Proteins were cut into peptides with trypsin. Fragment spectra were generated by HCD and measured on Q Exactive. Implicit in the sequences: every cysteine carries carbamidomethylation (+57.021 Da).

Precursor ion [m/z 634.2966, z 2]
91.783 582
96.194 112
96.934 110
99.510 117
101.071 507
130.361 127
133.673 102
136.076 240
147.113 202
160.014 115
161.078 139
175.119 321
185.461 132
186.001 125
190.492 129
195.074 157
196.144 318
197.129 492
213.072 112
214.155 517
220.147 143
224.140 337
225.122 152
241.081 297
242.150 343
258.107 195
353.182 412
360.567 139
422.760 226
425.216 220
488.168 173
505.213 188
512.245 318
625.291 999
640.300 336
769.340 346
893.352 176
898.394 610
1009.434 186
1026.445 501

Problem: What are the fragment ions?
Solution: 175.119 y1 +R, 425.216 y3 +SY, 512.245 y4 +S, 640.300 y5 +Q, 769.340 y6 +E, 898.394 y7 +E, 1026.445 y8 +Q, 242.150 b2 +QL, 1009.434 y8-NH3, 505.213 y8-NH3(2+), 224.140 b2-H2O, 225.122 b2-NH3, 353.182 b3-NH3, 101.071 a1, 214.155 a2, 625.291 precursor-H2O(2+), 258.107 QE internal, 136.076 Y immonium

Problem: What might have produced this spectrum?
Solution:
1. QLQEEQSSYR - secure, 99%

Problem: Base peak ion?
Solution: You are looking at precursor-H2O(2+) at m/z 625.291, which corresponds to the whole peptide after loss of water.

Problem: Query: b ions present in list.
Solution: b2.

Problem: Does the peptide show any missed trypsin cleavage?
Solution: It has none.

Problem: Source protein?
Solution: Rootletin (Crocc, Q8CJ40), residues 149 to 158.